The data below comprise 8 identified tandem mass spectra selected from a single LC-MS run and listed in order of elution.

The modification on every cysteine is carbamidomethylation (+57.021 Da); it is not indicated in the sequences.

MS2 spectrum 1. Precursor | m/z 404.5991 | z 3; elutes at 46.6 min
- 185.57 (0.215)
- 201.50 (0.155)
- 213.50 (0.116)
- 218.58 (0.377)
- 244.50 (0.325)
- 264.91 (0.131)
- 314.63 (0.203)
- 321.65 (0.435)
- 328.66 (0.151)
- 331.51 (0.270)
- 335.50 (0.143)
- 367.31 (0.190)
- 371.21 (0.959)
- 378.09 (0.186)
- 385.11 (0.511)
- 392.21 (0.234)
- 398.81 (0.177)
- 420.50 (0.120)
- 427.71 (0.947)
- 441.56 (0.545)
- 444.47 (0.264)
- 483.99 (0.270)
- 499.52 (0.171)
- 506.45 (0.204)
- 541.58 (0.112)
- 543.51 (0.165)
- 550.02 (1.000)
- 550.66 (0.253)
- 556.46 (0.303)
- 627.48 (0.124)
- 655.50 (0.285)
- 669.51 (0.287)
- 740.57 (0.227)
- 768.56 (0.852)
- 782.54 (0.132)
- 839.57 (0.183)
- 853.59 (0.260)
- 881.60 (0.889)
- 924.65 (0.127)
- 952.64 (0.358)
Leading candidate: [Acetyl]-ASKRALVILAK (almost certain, 99%)
Mods: acetylation on the N-terminus | Monoisotopic mass: 1210.7761 Da | Precursor error: -0.6 ppm | Explained intensity: 43% | Bonds covered: 6 of 10 | Taxon: Pogona vitticeps | Stretches of unproven order: K3-A5, L9-K11
Identified fragments:
ion	m/z
y10 2+	550.02
b8	881.60
b7	768.56
b8 2+	441.56
b7 2+	385.11
b5	556.46
b6	669.51
y4	444.47
y9 2+	506.45
y10 3+	367.31
p-H2O 3+	398.81
y5	543.51
b6 2+	335.50

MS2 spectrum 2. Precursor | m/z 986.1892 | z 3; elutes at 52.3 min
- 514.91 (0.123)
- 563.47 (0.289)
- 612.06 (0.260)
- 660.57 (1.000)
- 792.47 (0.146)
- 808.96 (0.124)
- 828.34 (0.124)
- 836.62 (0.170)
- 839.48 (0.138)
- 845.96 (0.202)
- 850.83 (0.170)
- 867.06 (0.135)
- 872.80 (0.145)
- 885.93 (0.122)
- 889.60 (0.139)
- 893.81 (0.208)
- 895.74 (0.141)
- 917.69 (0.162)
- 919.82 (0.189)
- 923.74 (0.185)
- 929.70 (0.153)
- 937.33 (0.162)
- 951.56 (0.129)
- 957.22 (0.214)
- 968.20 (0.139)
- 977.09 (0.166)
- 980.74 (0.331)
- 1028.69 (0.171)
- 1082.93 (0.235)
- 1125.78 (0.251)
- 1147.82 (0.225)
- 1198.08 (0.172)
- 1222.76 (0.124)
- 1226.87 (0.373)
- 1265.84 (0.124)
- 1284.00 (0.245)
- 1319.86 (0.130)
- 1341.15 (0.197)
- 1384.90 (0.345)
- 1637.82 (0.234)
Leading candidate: STSDNGTETFKVSSPVPPPPPVPPIRPR (highly likely, 90%)
Mods: none | Monoisotopic mass: 2955.5454 Da | Precursor error: +0.1 ppm | Explained intensity: 58% | Bonds covered: 12 of 27 | Taxon: Pogona vitticeps | Stretches of unproven order: S1-T2, T9-V12, S13-V16, P20-R28
Identified fragments:
ion	m/z
y12 2+	660.57
y23 2+	1226.87
y26 2+	1384.90
y10 2+	563.47
y11 2+	612.06
y10	1125.78
y24 2+	1284.00
b16	1637.82
y21 2+	1147.82
y16 2+	845.96
y25 2+	1341.15
y26 3+	923.74
y22 2+	1198.08
y9	1028.69
y16-H2O 2+	836.62
b8	792.47
y12	1319.86
y11	1222.76
y9 2+	514.91

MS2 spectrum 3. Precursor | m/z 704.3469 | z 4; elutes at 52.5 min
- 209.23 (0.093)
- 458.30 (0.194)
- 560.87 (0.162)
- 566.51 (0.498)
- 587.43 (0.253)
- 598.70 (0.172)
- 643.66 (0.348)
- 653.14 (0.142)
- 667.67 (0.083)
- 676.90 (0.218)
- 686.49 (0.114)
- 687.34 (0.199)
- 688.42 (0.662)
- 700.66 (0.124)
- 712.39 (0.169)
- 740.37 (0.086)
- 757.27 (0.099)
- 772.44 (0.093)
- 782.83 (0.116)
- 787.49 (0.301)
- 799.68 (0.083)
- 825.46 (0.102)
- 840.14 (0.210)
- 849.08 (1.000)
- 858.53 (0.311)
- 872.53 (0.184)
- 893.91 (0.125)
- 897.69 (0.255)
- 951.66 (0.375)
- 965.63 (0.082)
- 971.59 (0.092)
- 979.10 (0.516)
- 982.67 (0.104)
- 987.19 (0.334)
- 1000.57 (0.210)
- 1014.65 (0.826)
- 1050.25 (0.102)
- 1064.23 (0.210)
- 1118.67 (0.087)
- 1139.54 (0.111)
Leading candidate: KGYFEDRRPSANCDPYAVTEALVR (highly likely, 90%)
Mods: only the fixed ones | Monoisotopic mass: 2813.3555 Da | Precursor error: +1.1 ppm | Explained intensity: 65% | Bonds covered: 8 of 23 | Taxon: Pogona vitticeps | Stretches of unproven order: K1-D6, R7-D14, A21-R24
Identified fragments:
ion	m/z
b14 2+	849.08
b17 2+	1014.65
y6	688.42
b16 2+	979.10
b14 3+	566.51
y8	858.53
y7	787.49
b15 2+	897.69
y5	587.43
b17 3+	676.90
b18 2+	1064.23
b14-H2O 2+	840.14
y4	458.30
b15 3+	598.70
a6	712.39
b16 3+	653.14
y10	1118.67
b6	740.37

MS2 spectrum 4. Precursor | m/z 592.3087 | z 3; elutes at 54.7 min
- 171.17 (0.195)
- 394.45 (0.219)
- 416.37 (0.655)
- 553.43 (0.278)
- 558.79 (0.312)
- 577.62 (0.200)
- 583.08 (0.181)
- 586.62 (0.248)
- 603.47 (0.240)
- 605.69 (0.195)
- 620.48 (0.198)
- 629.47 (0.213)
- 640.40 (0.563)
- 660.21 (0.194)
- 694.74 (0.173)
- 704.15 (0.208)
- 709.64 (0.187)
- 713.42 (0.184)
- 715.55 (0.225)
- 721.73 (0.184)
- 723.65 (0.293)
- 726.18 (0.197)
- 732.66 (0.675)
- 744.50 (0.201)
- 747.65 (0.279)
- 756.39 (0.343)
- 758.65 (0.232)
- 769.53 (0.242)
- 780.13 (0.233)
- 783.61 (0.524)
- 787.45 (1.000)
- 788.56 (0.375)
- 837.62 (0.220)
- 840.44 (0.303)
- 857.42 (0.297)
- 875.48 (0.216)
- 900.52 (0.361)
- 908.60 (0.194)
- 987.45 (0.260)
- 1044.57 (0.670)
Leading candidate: TPIGSFQGSLFSHPATK (almost certain, 99%)
Mods: none | Monoisotopic mass: 1773.9050 Da | Precursor error: -0.4 ppm | Explained intensity: 63% | Bonds covered: 11 of 16 | Taxon: Pogona vitticeps | Stretches of unproven order: P2-I3, F6-Q7, P14-K17
Identified fragments:
ion	m/z
y7	787.45
y14 2+	732.66
y10	1044.57
y4	416.37
y6	640.40
y7 13C	788.56
y8	900.52
y16 3+	558.79
b9-H2O	857.42
y14-H2O 2+	723.65
y5	553.43
y9	987.45
y7-H2O	769.53
y15-H2O 2+	780.13
y16 2+	837.62
y7 2+	394.45
b9	875.48
y13 2+	704.15
a2	171.17
y12 2+	660.21
b7-H2O	713.42

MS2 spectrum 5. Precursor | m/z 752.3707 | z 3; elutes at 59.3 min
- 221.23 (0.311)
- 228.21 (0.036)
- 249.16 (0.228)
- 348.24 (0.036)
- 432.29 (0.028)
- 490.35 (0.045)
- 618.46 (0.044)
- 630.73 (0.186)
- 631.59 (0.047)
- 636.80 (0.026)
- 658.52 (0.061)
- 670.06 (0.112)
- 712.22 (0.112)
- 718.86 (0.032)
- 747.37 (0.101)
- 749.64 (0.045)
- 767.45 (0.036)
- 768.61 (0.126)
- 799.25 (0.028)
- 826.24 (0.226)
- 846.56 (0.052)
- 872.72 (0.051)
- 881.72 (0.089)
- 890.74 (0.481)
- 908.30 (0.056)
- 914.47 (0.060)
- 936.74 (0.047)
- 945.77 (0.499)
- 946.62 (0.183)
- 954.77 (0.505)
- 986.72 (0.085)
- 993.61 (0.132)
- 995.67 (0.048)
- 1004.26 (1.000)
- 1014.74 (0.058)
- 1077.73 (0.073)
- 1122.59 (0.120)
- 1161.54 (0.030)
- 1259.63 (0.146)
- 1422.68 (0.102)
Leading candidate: TFVQEDIYHEFVEKSVER (almost certain, 99%)
Mods: none | Monoisotopic mass: 2254.0906 Da | Precursor error: -0.2 ppm | Explained intensity: 75% | Bonds covered: 14 of 17 | Taxon: Pogona vitticeps | Stretches of unproven order: S15-R18
Identified fragments:
ion	m/z
y16 2+	1004.26
y15 2+	954.77
y14 2+	890.74
a2	221.23
b2	249.16
y13 2+	826.24
y10 2+ or y15-H2O 3+	630.73
y10	1259.63
y8	993.61
y12 2+	768.61
y9	1122.59
y11 2+	712.22
y16 3+	670.06
y11	1422.68
y6	747.37
y14-H2O 2+	881.72
y17 2+	1077.73
y7	846.56
y4	490.35
y5	618.46
b3	348.24
y17 3+	718.86
y15 3+	636.80

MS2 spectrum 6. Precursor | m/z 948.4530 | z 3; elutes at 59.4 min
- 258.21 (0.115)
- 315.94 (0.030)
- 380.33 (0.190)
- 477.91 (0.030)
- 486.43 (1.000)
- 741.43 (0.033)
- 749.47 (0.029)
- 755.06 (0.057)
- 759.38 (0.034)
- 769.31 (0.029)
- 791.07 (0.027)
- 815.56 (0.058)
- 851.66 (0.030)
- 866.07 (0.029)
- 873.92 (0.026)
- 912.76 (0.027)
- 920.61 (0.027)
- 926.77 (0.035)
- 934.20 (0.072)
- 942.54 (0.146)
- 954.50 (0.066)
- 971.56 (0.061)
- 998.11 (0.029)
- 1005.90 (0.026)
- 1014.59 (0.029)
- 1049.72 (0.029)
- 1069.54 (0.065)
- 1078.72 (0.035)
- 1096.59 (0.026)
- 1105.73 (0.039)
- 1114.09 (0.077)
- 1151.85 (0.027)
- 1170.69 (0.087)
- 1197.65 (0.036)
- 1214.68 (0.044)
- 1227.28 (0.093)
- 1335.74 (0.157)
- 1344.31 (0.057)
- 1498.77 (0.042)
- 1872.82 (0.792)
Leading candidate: SFRILAQMTGTEYMQDPDEDALRR (almost certain, 99%)
Mods: none | Monoisotopic mass: 2842.3378 Da | Precursor error: -0.2 ppm | Explained intensity: 83% | Bonds covered: 13 of 23 | Taxon: Pogona vitticeps | Stretches of unproven order: S1-R3, M8-G10, T11-E12, Q15-D16, P17-D18, A21-R24
Identified fragments:
ion	m/z
y8 2+ or b4-H2O	486.43
b16	1872.82
y6 2+	380.33
b12	1335.74
p-H2O 3+	942.54
y4 2+	258.21
y21 2+	1227.28
y20 2+	1170.69
y19 2+	1114.09
y8-NH3	954.50
y8	971.56
b14 2+	815.56
y12 2+	755.06
y10	1214.68
b13	1498.77
b10	1105.73
y10-NH3	1197.65
y18 2+	1078.72
y6	759.38
y5 2+	315.94
y17 2+	1014.59

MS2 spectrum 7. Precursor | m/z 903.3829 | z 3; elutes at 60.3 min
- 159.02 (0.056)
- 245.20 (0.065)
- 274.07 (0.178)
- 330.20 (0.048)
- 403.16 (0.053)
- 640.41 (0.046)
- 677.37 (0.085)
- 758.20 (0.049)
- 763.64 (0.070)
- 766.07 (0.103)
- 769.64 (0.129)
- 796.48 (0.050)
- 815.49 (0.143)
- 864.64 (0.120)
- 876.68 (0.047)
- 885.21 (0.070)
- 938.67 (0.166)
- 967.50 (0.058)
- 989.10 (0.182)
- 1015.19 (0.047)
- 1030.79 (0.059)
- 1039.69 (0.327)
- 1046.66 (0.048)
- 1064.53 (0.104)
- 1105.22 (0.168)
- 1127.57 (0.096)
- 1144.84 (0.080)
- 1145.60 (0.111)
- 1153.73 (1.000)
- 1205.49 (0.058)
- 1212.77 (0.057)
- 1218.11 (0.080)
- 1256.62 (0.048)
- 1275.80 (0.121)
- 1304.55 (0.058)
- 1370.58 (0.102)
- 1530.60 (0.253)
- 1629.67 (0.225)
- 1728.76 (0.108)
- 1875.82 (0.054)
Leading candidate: SADEPMTTFVVCNECGNRWKFC (almost certain, 99%)
Mods: only the fixed ones | Monoisotopic mass: 2707.1287 Da | Precursor error: -0.7 ppm | Explained intensity: 78% | Bonds covered: 15 of 21 | Taxon: Pogona vitticeps | Stretches of unproven order: S1-A2, N13-E14, G16-N17, W19-C22
Identified fragments:
ion	m/z
y18 2+	1153.73
y16 2+	1039.69
y11	1530.60
y12	1629.67
y15 2+	989.10
b3	274.07
y17 2+	1105.22
y14 2+	938.67
y12 2+	815.49
y18 3+	769.64
y20 2+	1275.80
y13 2+	864.64
y13	1728.76
y11 2+	766.07
y10	1370.58
y8	1127.57
y18-H2O 2+ or y18-NH3 2+	1144.84
y19 2+	1218.11
y7	967.50
y14	1875.82
b4	403.16
y5	796.48
y4	640.41

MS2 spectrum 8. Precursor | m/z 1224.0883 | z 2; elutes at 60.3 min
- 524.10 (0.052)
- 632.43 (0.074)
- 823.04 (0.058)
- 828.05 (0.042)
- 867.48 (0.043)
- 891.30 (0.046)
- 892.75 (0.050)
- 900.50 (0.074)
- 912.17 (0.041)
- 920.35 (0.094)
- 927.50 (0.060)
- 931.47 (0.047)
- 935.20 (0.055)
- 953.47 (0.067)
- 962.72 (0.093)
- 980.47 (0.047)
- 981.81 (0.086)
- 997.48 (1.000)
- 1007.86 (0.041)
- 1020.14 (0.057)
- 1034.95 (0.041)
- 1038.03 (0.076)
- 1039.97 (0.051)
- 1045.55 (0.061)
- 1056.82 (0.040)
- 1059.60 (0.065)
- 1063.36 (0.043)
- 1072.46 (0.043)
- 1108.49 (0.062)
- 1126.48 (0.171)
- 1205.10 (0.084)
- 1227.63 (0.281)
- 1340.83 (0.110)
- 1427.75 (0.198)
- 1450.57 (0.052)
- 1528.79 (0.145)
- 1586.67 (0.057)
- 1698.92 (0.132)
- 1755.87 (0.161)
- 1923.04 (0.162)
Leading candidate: FSCEPAGGLTSLTEPPNGPGFGVR (highly likely, 90%)
Mods: only the fixed ones | Monoisotopic mass: 2446.1587 Da | Precursor error: +1.4 ppm | Explained intensity: 66% | Bonds covered: 11 of 23 | Taxon: Pogona vitticeps | Stretches of unproven order: F1-E4, P5-A6, G8-L9, P16-G18, P19-R24
Identified fragments:
ion	m/z
y10	997.48
y12	1227.63
y14	1427.75
y11	1126.48
y18	1755.87
y15	1528.79
y17	1698.92
y13	1340.83
y20 2+	962.72
y6	632.43
y9	900.50
y20-H2O 2+	953.47
y11-H2O	1108.49
b14	1450.57
b4	524.10
y10-NH3	980.47
a9	891.30

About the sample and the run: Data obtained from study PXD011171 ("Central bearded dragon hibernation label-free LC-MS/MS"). Species sampled: Pogona vitticeps. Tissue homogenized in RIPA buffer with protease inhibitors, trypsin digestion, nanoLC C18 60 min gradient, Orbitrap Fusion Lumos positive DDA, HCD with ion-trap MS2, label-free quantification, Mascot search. Protease: trypsin. Analysis was carried out on Orbitrap Fusion Lumos. Fragment masses are of low resolution, good to about 0.5 m/z.